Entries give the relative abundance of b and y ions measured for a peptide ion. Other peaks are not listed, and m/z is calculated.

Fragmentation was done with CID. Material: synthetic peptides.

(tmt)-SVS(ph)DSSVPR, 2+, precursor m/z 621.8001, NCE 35
175.119 1 y1
272.172 38 y2
273.156 5 y5²⁺
317.202 6 b1
371.240 11 y3
416.271 8 b2
458.272 8 y4
545.304 100 y5
583.269 11 b3
660.331 24 y6
698.296 44 b4
785.328 4 b5
827.329 3 y7
872.360 2 b6
926.398 2 y8
971.428 16 b7
1068.481 4 b8

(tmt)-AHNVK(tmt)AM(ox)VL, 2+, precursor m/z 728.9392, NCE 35
231.170 2 y2
301.207 13 b1
438.266 11 b2
504.821 33 b5²⁺
540.340 27 b6²⁺
552.309 8 b3
578.839 17 y8²⁺
613.858 68 b7²⁺
651.378 23 b4
663.392 100 b8²⁺
806.501 12 y5
905.569 5 y6
1008.635 2 b5
1019.612 9 y7
1156.671 12 y8

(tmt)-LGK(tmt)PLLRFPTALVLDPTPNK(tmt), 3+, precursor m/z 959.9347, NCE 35
376.276 3 y1
587.371 17 y3
618.931 3 b7²⁺
688.419 2 y4
692.466 1 b8²⁺
740.992 3 b9²⁺
757.534 4 b3
785.472 65 y5
791.516 1 b10²⁺
827.034 4 b11²⁺
883.576 10 b12²⁺
899.525 1 y14²⁺
900.499 5 y6
933.111 10 b13²⁺
989.653 10 b14²⁺
1013.583 4 y7
1047.166 100 b15²⁺
1061.135 3 y17²⁺
1095.693 1 b16²⁺
1112.651 1 y8
1146.216 7 b17²⁺
1225.735 1 y9
1251.764 3 b19²⁺
1268.275 4 y19²⁺

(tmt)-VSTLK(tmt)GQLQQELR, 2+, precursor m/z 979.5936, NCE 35
288.203 12 y2
329.239 18 b1
416.271 14 b2
417.246 7 y3
517.318 19 b3
522.845 1 b6²⁺
545.304 9 y4
586.874 11 b7²⁺
630.402 19 b4
643.416 11 b8²⁺
664.896 15 y9²⁺
673.363 20 y5
707.445 24 b9²⁺
721.438 13 y10²⁺
771.962 53 y11²⁺
786.447 23 y6
815.478 72 y12²⁺
835.996 100 b11²⁺
892.538 58 b12²⁺
914.505 22 y7
987.660 37 b5
1044.682 15 b6
1172.740 37 b7
1285.824 27 b8
1328.785 44 y9
1413.883 19 b9
1441.869 23 y10
1541.942 13 b10
1542.917 21 y11
1629.948 63 y12
1670.984 39 b11
1784.068 34 b12